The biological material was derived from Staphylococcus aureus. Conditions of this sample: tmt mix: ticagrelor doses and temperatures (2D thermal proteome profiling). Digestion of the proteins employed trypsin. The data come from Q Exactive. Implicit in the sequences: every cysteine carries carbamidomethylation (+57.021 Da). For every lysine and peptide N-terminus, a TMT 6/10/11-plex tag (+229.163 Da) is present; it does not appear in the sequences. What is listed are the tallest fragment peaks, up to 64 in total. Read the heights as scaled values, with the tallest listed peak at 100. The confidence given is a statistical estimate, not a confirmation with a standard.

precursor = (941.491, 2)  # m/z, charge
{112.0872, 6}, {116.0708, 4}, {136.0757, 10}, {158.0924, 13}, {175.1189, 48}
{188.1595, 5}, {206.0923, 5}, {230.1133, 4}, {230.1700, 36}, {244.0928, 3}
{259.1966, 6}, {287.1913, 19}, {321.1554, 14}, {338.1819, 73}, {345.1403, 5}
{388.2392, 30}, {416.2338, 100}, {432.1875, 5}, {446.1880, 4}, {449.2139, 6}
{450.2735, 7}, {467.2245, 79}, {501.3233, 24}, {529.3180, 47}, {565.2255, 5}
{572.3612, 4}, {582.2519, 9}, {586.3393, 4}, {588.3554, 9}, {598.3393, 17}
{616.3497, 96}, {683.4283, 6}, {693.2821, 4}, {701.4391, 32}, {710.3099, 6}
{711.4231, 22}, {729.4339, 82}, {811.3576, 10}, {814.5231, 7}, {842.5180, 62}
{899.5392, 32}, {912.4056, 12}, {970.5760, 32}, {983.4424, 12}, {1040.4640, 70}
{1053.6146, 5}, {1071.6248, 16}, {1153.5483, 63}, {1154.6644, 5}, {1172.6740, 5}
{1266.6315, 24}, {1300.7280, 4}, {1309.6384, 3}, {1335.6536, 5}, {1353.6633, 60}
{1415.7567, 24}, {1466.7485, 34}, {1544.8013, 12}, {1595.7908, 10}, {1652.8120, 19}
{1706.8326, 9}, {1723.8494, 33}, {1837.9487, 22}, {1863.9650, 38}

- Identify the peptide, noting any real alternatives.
  GEISIIGATTQDEYR, probability 99%

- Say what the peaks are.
  175.1189  y1
338.1819  y2
467.2245  y3
582.2519  y4
710.3099  y5
811.3576  y6
912.4056  y7
983.4424  y8
1040.4640  y9
1153.5483  y10
1266.6315  y11
1353.6633  y12
1466.7485  y13
1595.7908  y14
287.1913  b1
416.2338  b2
529.3180  b3
616.3497  b4
729.4339  b5
842.5180  b6
899.5392  b7
970.5760  b8
1071.6248  b9
1172.6740  b10
1300.7280  b11
1415.7567  b12
1544.8013  b13
158.0924  y1-NH3
321.1554  y2-NH3
449.2139  y3-H2O
565.2255  y4-NH3
693.2821  y5-NH3
1335.6536  y12-H2O
598.3393  b4-H2O
711.4231  b5-H2O
1053.6146  b9-H2O
1154.6644  b10-H2O
259.1966  a1
388.2392  a2
501.3233  a3
588.3554  a4
701.4391  a5
814.5231  a6
230.1133  internal TQ
244.0928  internal QD
345.1403  internal TQD
446.1880  internal TTQD
112.0872  Imm-R-NH3
136.0757  Imm-Y
230.1700  cleaved tag

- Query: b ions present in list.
  b1, b2, b3, b4, b5, b6, b7, b8, b9, b10, b11, b12 and b13.

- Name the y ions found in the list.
  y1, y2, y3, y4, y5, y6, y7, y8, y9, y10, y11, y12, y13 and y14.

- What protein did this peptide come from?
  ATP-dependent Clp protease ATP-binding subunit ClpL (clpL, Q99R88), residues 228 to 242.